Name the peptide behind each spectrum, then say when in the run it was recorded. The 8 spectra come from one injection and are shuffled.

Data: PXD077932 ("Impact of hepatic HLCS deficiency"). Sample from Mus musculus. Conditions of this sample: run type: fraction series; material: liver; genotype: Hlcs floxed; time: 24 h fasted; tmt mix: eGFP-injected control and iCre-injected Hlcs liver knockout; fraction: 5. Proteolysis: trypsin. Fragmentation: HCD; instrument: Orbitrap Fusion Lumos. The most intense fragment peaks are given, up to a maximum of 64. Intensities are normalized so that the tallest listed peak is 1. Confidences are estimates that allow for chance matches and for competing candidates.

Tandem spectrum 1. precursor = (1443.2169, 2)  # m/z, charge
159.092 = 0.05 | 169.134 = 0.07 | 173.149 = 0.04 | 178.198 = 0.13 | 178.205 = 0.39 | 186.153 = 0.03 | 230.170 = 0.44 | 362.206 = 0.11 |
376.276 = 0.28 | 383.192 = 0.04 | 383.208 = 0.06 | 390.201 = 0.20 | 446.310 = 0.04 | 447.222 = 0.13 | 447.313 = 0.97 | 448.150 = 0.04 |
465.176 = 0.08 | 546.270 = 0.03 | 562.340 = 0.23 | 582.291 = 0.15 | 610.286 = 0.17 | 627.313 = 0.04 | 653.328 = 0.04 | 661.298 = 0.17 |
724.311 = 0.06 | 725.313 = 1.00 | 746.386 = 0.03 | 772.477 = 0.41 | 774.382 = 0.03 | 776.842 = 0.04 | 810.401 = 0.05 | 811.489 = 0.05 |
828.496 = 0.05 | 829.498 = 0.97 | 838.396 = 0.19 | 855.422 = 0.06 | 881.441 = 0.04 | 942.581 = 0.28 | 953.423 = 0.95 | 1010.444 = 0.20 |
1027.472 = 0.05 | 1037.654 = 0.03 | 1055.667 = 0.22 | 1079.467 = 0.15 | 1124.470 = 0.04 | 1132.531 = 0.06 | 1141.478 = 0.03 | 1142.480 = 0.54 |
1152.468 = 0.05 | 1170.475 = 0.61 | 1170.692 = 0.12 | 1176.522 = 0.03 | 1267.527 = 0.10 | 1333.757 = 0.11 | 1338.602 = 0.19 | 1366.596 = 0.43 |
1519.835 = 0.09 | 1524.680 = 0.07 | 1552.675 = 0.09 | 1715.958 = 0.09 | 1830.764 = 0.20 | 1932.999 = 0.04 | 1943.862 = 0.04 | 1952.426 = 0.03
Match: (+229.16)-C(+57.02)GYDLDGC(+57.02)PVWYDIIGPLDAK(+229.16)
How sure: very high, 99%
Annotation: 376.276: y1, 447.313: y2, 562.340: y3, 772.477: y5, 829.498: y6, 942.581: y7, 1055.667: y8, 1170.692: y9, 1333.757: y10, 1519.835: y11, 1715.958: y13, 1932.999: y15, 390.201: b1, 447.222: b2, 610.286: b3, 725.313: b4, 838.396: b5, 953.423: b6, 1010.444: b7, 1170.475: b8, 1267.527: b9, 1366.596: b10, 1552.675: b11, 1830.764: b13, 1943.862: b14, 811.489: y6-18, 1037.654: y8-18, 1152.468: b8-18, 362.206: a1, 582.291: a3, 810.401: a5, 1142.480: a8, 1338.602: a10, 1524.680: a11, 383.192: int GPLD, 383.208: int PVW, 465.176: int WYD, 546.270: int PVWY, 661.298: int PVWYD, 774.382: int PVWYDI, 159.092: imm(W), 230.170: intact tag
Recorded at 78.1 min

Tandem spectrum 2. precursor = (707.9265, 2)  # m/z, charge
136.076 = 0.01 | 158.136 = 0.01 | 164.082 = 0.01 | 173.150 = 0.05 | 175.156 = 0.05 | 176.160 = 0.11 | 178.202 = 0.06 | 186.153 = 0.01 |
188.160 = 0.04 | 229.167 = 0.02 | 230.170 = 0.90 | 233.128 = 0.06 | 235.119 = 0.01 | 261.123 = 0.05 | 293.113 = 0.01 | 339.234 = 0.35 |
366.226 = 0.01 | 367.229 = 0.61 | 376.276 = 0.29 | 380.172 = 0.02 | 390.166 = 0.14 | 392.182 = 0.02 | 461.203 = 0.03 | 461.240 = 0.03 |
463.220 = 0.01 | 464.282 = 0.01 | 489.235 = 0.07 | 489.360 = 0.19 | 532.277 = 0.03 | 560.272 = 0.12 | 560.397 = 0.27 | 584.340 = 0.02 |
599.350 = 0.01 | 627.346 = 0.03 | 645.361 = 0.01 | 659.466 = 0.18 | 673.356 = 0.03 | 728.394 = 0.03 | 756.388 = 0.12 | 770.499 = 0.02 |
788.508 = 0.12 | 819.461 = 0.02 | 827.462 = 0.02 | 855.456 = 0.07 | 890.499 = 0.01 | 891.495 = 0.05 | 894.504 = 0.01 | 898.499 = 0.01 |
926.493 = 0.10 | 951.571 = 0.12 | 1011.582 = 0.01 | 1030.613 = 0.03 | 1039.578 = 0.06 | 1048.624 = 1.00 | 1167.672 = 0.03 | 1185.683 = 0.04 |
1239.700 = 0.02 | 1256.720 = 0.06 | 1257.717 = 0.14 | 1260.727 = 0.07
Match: (+229.16)-HPYEVAIK(+229.16)
How sure: very high, 99%
Annotation: 376.276: y1, 489.360: y2, 560.397: y3, 659.466: y4, 788.508: y5, 951.571: y6, 1048.624: y7, 367.229: b1, 464.282: b2, 627.346: b3, 756.388: b4, 855.456: b5, 926.493: b6, 1039.578: b7, 770.499: y5-18, 1030.613: y7-18, 339.234: a1, 599.350: a3, 728.394: a4, 827.462: a5, 898.499: a6, 1011.582: a7, 233.128: int PY-28, 261.123: int PY, 293.113: int YE, 390.166: int PYE, 392.182: int YEV, 463.220: int YEVA, 489.235: int PYEV, 560.272: int PYEVA, 673.356: int PYEVAI, 136.076: imm(Y), 230.170: intact tag
Recorded at 39.9 min

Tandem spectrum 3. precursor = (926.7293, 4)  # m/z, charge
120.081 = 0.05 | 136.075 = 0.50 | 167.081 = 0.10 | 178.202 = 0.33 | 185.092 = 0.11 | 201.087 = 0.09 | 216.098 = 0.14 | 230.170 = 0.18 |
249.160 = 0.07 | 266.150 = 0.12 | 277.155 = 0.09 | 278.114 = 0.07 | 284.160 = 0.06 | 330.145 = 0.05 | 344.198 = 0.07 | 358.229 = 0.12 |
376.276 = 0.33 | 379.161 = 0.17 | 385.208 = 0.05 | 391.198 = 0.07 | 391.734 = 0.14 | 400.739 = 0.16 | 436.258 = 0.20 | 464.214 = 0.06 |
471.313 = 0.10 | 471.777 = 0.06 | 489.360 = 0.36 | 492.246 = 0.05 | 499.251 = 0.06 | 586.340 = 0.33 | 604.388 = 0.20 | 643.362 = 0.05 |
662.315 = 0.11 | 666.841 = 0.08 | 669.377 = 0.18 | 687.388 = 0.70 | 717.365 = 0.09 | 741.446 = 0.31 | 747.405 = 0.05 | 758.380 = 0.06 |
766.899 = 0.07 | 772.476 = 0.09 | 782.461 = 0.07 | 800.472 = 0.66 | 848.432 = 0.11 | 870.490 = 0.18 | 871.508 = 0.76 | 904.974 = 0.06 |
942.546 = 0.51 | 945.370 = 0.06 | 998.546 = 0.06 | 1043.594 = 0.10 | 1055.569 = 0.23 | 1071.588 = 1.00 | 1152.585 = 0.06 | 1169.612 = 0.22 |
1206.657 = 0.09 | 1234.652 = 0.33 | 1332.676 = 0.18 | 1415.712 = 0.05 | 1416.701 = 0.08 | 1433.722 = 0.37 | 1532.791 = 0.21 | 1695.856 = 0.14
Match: (+229.16)-QIDTLAAEYPSVTNYLYVTYNGQEHDIK(+229.16)
How sure: very high, 99%
Annotation: 376.276: y1, 489.360: y2, 604.388: y3, 741.446: y4, 870.490: y5, 998.546: y6, 1055.569: y7, 1169.612: y8, 1332.676: y9, 666.841: y9^2+, 1433.722: y10, 717.365: y10^2+, 1532.791: y11, 766.899: y11^2+, 1695.856: y12, 848.432: y12^2+, 904.974: y13^2+, 358.229: b1, 471.313: b2, 586.340: b3, 687.388: b4, 800.472: b5, 871.508: b6, 942.546: b7, 1071.588: b8, 1234.652: b9, 1152.585: y8-17, 1415.712: y10-18, 1416.701: y10-17, 758.380: y11-17^2+, 669.377: b4-18, 782.461: b5-18, 772.476: a5, 1043.594: a8, 1206.657: a9, 167.081: int PS-18, 185.092: int PS, 201.087: int AE, 216.098: int TN, 249.160: int YL-28, 266.150: int PSV-18, 277.155: int YL, 278.114: int NY, 284.160: int PSV, 379.161: int TNY, 385.208: int LAAE, 391.198: int NYL, 492.246: int TNYL, 499.251: int PSVTN, 662.315: int PSVTNY, 136.075: imm(Y), 230.170: intact tag
Recorded at 71.6 min

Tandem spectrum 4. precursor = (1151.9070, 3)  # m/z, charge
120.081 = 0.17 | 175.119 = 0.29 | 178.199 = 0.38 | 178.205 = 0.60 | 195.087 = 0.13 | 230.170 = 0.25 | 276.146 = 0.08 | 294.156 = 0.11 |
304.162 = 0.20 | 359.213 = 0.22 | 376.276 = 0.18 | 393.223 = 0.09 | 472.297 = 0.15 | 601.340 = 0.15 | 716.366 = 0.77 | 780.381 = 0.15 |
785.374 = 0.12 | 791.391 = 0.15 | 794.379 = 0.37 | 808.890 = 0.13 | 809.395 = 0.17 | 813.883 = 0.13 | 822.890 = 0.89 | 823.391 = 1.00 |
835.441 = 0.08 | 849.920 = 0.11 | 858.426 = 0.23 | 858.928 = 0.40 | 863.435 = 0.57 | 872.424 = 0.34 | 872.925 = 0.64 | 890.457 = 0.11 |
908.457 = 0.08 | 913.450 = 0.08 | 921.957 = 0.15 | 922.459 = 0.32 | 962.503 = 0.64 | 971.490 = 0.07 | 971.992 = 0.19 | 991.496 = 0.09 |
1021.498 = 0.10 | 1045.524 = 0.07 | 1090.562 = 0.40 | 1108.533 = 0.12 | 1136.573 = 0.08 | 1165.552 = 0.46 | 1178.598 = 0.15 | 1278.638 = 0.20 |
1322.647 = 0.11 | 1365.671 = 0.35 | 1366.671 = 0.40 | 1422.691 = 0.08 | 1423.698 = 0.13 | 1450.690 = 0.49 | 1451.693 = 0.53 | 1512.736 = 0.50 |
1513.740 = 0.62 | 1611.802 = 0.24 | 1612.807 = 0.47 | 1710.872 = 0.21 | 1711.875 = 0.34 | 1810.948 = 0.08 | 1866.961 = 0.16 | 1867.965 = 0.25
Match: (+229.16)-EIEDFVQSSGEHGVVVFSLGSMVGSITEER
How sure: very high, 99%
Annotation: 175.119: y1, 304.162: y2, 791.391: y7, 890.457: y8, 1021.498: y9, 1108.533: y10, 1165.552: y11, 1278.638: y12, 1365.671: y13, 1512.736: y14, 1611.802: y15, 1710.872: y16, 1866.961: y18, 359.213: b1, 472.297: b2, 601.340: b3, 716.366: b4, 863.435: b5, 962.503: b6, 1090.562: b7, 1450.690: b11, 794.379: b12^2+, 822.890: b13^2+, 872.424: b14^2+, 921.957: b15^2+, 971.490: b16^2+, 785.374: b12-18^2+, 813.883: b13-18^2+, 913.450: b15-17^2+, 1136.573: b19-17^2+, 835.441: a5, 1422.691: a11, 195.087: int HG, 294.156: int HGV, 393.223: int HGVV, 120.081: imm(F), 230.170: intact tag, 823.391: b13^2+ M+1, 872.925: b14^2+ M+1, 922.459: b15^2+ M+1, 1366.671: y13 M+1, 1423.698: a11 M+1, 1451.693: b11 M+1, 1513.740: y14 M+1, 1711.875: y16 M+1, 1867.965: y18 M+1
Recorded at 77.7 min

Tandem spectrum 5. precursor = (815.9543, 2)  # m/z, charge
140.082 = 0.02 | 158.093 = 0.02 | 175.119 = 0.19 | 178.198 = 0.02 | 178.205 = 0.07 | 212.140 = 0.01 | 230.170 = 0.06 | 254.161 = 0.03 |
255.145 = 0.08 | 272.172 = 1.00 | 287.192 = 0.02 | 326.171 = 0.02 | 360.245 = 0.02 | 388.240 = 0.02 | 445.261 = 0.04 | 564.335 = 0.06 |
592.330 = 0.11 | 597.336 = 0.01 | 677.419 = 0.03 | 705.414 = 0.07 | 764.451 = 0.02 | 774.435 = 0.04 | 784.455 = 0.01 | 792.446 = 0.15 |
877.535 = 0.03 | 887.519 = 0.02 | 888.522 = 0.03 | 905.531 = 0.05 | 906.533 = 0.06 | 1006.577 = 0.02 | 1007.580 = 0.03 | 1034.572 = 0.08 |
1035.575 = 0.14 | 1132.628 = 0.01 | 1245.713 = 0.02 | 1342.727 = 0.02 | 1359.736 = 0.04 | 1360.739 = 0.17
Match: (+229.16)-GTGFLSIEPLDPR
How sure: very high, 99%
Annotation: 175.119: y1, 272.172: y2, 597.336: y5, 287.192: b1, 388.240: b2, 445.261: b3, 592.330: b4, 705.414: b5, 792.446: b6, 905.531: b7, 1034.572: b8, 1359.736: b11, 158.093: y1-17, 254.161: y2-18, 255.145: y2-17, 774.435: b6-18, 887.519: b7-18, 360.245: a2, 564.335: a4, 677.419: a5, 764.451: a6, 877.535: a7, 1006.577: a8, 326.171: int PLD, 230.170: intact tag
Recorded at 65.8 min

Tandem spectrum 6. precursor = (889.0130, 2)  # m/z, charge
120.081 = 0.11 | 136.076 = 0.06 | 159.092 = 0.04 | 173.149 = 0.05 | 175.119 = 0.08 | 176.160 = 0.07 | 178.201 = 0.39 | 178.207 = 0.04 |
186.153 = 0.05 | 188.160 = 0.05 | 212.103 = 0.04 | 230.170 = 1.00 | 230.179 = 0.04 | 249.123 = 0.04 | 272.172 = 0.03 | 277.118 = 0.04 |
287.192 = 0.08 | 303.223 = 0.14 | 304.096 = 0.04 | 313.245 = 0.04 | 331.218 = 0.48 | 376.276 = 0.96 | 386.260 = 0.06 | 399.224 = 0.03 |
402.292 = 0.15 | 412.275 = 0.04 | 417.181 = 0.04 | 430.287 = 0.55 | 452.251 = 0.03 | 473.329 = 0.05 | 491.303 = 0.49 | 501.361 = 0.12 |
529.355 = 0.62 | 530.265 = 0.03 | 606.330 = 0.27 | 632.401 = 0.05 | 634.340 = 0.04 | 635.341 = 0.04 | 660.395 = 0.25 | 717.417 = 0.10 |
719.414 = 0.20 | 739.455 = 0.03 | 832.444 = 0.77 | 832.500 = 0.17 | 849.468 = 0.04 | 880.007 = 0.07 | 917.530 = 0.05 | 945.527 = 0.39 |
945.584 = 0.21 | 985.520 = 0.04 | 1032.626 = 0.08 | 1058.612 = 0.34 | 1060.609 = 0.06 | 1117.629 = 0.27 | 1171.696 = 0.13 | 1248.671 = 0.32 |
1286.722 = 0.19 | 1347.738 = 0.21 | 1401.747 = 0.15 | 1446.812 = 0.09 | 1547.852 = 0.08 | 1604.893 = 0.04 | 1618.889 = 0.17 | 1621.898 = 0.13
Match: (+229.16)-TVVMGDLLIDDK(+229.16)
How sure: very high, 99%
Annotation: 376.276: y1, 491.303: y2, 606.330: y3, 719.414: y4, 832.500: y5, 945.584: y6, 1060.609: y7, 1117.629: y8, 1248.671: y9, 1347.738: y10, 1446.812: y11, 331.218: b1, 430.287: b2, 529.355: b3, 660.395: b4, 717.417: b5, 832.444: b6, 945.527: b7, 1058.612: b8, 1171.696: b9, 1286.722: b10, 1401.747: b11, 412.275: b2-18, 303.223: a1, 402.292: a2, 501.361: a3, 632.401: a4, 917.530: a7, 880.007: p-18^2+, 304.096: int MGD, 399.224: int GDLL, 417.181: int MGDL, 230.170: intact tag
Recorded at 67.2 min

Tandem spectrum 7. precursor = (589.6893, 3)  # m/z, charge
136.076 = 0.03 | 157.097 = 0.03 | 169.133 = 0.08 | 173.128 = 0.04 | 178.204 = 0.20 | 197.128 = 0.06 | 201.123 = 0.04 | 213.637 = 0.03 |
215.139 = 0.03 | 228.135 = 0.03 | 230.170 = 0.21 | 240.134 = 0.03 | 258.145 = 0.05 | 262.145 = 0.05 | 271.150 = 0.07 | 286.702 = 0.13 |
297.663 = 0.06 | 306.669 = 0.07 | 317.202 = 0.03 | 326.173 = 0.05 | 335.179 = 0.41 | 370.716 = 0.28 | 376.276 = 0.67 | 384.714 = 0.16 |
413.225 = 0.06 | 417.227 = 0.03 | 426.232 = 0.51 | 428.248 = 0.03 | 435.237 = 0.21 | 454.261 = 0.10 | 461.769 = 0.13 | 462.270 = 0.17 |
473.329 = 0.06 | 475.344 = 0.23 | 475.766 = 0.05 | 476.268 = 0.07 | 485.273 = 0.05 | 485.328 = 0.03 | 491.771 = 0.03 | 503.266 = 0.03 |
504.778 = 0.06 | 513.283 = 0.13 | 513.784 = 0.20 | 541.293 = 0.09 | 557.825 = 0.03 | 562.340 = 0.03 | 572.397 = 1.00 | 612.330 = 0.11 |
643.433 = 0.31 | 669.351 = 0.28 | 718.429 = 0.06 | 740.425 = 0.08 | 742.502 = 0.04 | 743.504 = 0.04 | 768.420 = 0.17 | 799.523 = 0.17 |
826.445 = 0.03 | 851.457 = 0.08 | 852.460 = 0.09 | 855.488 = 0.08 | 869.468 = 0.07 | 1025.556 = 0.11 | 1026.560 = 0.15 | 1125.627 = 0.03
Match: (+229.16)-SHSAGVTVGVAPVK(+229.16)
How sure: very high, 99%
Annotation: 376.276: y1, 475.344: y2, 572.397: y3, 286.702: y3^2+, 643.433: y4, 742.502: y5, 799.523: y6, 317.202: b1, 454.261: b2, 541.293: b3, 271.150: b3^2+, 612.330: b4, 306.669: b4^2+, 669.351: b5, 335.179: b5^2+, 768.420: b6, 384.714: b6^2+, 869.468: b7, 435.237: b7^2+, 1025.556: b9, 513.283: b9^2+, 262.145: b3-18^2+, 297.663: b4-18^2+, 326.173: b5-18^2+, 851.457: b7-18, 426.232: b7-18^2+, 475.766: b8-18^2+, 740.425: a6, 157.097: int GV, 169.133: int PV-28, 173.128: int VT-28, 197.128: int PV, 201.123: int VT, 228.135: int AGV, 240.134: int GVT-18, 258.145: int GVT, 230.170: intact tag
Recorded at 37.3 min

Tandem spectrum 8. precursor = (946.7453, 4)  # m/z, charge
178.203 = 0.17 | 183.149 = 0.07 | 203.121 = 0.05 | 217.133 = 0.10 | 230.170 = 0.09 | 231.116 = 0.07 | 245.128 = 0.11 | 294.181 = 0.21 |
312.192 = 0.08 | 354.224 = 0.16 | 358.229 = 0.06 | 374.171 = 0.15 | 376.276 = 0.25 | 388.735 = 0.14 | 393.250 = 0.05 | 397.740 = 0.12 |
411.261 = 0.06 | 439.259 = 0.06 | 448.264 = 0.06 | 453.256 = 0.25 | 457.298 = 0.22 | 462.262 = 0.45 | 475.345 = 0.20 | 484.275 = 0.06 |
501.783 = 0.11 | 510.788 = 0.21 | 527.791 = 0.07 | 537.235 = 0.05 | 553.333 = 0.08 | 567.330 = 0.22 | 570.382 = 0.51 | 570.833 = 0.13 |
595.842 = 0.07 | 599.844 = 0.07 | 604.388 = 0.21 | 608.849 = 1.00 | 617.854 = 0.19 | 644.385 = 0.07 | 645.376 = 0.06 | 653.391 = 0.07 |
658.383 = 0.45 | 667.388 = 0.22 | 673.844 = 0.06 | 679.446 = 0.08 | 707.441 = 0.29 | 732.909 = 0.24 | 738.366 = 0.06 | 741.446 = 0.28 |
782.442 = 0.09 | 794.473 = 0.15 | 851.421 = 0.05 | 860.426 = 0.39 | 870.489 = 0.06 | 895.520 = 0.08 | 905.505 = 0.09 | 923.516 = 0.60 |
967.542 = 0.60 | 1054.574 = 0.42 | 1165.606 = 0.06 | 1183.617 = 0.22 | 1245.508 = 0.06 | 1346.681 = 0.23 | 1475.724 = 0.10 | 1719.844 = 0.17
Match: (+229.16)-GAVLHSEPLTVMVLTATDPFEYESPEHEVK(+229.16)
How sure: very high, 99%
Annotation: 376.276: y1, 475.345: y2, 604.388: y3, 741.446: y4, 870.489: y5, 967.542: y6, 484.275: y6^2+, 1054.574: y7, 527.791: y7^2+, 1183.617: y8, 1346.681: y9, 673.844: y9^2+, 1475.724: y10, 738.366: y10^2+, 1719.844: y12, 860.426: y12^2+, 358.229: b2, 457.298: b3, 570.382: b4, 707.441: b5, 354.224: b5^2+, 794.473: b6, 397.740: b6^2+, 923.516: b7, 462.262: b7^2+, 510.788: b8^2+, 567.330: b9^2+, 617.854: b10^2+, 667.388: b11^2+, 732.909: b12^2+, 782.442: b13^2+, 294.181: y3-17^2+, 1165.606: y8-18, 851.421: y12-18^2+, 388.735: b6-18^2+, 905.505: b7-18, 453.256: b7-18^2+, 501.783: b8-18^2+, 608.849: b10-18^2+, 658.383: b11-18^2+, 679.446: a5, 895.520: a7, 203.121: int VM-28, 217.133: int PF-28, 231.116: int VM, 245.128: int PF, 312.192: int PLT, 374.171: int PFE, 411.261: int PLTV, 537.235: int PFEY, 230.170: intact tag
Recorded at 73.4 min